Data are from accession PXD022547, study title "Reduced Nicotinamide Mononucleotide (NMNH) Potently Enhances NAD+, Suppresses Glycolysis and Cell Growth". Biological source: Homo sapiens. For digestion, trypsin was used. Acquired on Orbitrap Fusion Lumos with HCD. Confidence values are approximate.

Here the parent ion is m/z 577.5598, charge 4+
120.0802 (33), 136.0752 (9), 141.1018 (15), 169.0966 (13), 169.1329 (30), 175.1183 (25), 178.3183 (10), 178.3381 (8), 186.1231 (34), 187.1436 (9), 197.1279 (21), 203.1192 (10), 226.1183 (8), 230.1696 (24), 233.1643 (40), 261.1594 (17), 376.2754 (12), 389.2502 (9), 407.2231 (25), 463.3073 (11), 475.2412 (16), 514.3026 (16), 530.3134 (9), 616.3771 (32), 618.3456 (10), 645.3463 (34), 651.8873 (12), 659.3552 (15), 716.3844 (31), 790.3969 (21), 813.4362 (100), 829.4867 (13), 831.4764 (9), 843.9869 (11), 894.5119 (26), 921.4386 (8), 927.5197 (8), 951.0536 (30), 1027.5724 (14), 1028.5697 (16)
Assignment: IFMEK[TMT6plex]GDMVTLPAGIYHR
Est. probability: 90%
Calculated mass: 2306.2118 Da; Error: -0.7 ppm; Intensity explained: 57%; Cleavages seen: 7 of 17; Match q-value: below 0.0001
Matched peaks: imm F at 120.0802 | imm Y at 136.0752 | PA-CO internal at 141.1018 | PA internal at 169.0966 | y1 at 175.1183 | PAG internal at 226.1183 | tag ion at 230.1696 | a2 at 233.1643 | b2 at 261.1594 | y7^2 at 407.2231 | y3 at 475.2412 | K[TMT6plex]GD internal at 530.3134 | MEK[TMT6plex] internal at 618.3456 | y5 at 645.3463 | EK[TMT6plex]GD internal at 659.3552 | y6 at 716.3844 | y7 at 813.4362 | y9 at 1027.5724 | y9 iso1 at 1028.5697